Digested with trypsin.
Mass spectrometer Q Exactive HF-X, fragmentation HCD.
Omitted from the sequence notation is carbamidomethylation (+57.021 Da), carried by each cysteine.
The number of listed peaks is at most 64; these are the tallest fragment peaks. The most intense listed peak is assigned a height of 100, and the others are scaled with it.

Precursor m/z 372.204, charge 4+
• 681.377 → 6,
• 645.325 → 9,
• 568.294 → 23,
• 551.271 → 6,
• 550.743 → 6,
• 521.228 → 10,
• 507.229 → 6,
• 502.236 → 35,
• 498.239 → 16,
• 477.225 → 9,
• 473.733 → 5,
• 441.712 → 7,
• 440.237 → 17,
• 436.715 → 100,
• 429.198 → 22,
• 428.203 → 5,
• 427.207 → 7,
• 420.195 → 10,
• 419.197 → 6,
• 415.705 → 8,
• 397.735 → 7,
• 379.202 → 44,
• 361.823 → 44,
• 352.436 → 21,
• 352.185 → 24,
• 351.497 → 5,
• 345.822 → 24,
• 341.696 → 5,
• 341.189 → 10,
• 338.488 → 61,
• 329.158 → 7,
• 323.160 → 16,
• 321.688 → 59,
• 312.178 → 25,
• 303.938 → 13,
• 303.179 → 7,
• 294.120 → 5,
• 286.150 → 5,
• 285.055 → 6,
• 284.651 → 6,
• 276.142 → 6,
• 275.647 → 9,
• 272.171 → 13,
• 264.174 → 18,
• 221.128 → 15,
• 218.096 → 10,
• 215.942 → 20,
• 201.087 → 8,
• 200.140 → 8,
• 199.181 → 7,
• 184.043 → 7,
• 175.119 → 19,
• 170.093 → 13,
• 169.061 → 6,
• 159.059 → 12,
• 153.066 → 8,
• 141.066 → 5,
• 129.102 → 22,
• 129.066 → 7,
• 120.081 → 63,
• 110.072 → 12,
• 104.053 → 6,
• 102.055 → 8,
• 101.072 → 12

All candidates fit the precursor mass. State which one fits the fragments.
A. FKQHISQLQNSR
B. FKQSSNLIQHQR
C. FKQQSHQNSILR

Option B.

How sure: 99%
What each peak is: 120.081 = imm F | 568.294 = y4 | 175.119 = y1 | 440.237 = y3 | 110.072 = imm H | 101.072 = imm Q | 341.189 = y5^2 | 303.179 = y2 | 397.735 = y6^2 | 681.377 = y5 | 284.651 = y4^2 | 551.271 = y4-NH3 | 276.142 = y4-NH3^2 | 286.150 = y2-NH3